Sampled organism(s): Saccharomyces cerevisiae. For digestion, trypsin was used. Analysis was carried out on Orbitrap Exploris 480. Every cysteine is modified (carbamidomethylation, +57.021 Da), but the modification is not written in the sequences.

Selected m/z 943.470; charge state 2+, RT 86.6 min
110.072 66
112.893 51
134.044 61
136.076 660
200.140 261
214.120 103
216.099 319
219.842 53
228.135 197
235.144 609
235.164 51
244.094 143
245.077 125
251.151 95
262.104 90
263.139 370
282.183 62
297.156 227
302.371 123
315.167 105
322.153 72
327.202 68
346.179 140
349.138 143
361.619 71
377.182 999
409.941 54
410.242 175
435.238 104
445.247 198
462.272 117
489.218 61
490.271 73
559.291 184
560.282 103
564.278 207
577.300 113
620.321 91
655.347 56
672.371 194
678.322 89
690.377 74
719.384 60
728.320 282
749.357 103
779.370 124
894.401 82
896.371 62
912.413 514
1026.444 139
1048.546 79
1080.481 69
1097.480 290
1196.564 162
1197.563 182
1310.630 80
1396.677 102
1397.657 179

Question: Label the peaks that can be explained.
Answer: 134.044 -> y1; 262.104 -> y2; 349.138 -> y3; 728.320 -> y6; 912.413 -> y8; 1026.444 -> y9; 1097.480 -> y10; 1196.564 -> y11; 1396.677 -> y13; 263.139 -> b2; 377.182 -> b3; 490.271 -> b4; 577.300 -> b5; 690.377 -> b6; 244.094 -> y2-H2O; 245.077 -> y2-NH3; 894.401 -> y8-H2O; 1080.481 -> y10-NH3; 559.291 -> b5-H2O; 560.282 -> b5-NH3; 672.371 -> b6-H2O; 235.144 -> a2; 462.272 -> a4; 200.140 -> NL-CO internal; 214.120 -> VN internal; 216.099 -> SQ internal; 228.135 -> NL internal; 251.151 -> HL internal; 297.156 -> NLS-H2O internal; 315.167 -> NLS internal; 322.153 -> PSH internal; 327.202 -> VNL internal; 435.238 -> PSHL internal; 564.278 -> PSHLE internal; 110.072 -> immonium H; 136.076 -> immonium Y; 1197.563 -> y11+i

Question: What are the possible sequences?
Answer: YVNLSLVANPSHLESQD (0.99)